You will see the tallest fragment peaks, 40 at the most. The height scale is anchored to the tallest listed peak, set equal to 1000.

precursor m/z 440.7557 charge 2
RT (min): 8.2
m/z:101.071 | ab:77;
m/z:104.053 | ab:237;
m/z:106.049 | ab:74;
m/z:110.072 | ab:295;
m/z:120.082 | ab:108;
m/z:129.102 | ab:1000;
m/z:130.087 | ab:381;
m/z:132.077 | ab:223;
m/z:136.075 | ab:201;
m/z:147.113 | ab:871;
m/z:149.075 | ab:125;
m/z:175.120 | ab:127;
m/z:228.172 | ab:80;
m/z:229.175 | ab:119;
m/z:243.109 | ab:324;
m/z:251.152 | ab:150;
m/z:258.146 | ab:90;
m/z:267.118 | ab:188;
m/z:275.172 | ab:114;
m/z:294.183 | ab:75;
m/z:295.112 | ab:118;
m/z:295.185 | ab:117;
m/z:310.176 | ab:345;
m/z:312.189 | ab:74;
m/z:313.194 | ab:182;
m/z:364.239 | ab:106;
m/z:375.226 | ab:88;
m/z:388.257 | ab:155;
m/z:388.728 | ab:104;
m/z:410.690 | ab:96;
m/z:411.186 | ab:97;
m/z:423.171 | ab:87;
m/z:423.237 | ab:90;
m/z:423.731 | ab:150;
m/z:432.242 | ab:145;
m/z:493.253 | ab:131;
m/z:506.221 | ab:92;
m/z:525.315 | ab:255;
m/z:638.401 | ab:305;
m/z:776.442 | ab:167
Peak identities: imm Q = 101.071, imm H = 110.072, y_1-H2O = 129.102, y_1-NH3 = 130.087, y_1 = 147.113, b_2 = 243.109, IH internal = 251.152, y_2-NH3 = 258.146, y_2 = 275.172, y_3 = 388.257, precursor-NH3(2+) = 432.242, b_4 = 493.253, y_4 = 525.315, y_5 = 638.401
ID: NQIHIQK, probability 99%
Modifications: none
Calculated monoisotopic mass: 879.4926 Da
Mass error: +4.8 ppm

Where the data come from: Organisms in this study: Nitratidesulfovibrio vulgaris str. Hildenborough and Methanococcus maripaludis S2. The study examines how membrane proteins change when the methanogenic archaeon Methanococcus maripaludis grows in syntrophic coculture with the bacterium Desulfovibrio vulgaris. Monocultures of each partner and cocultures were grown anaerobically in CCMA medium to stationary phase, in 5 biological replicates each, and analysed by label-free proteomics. The sample: treatment: monoculture; material: whole cells; medium: CCMA medium, anaerobic, 37 °C; time: stationary phase. Proteins were proteolysed with trypsin. Recorded with HCD fragmentation (instrument: Orbitrap Exploris 480).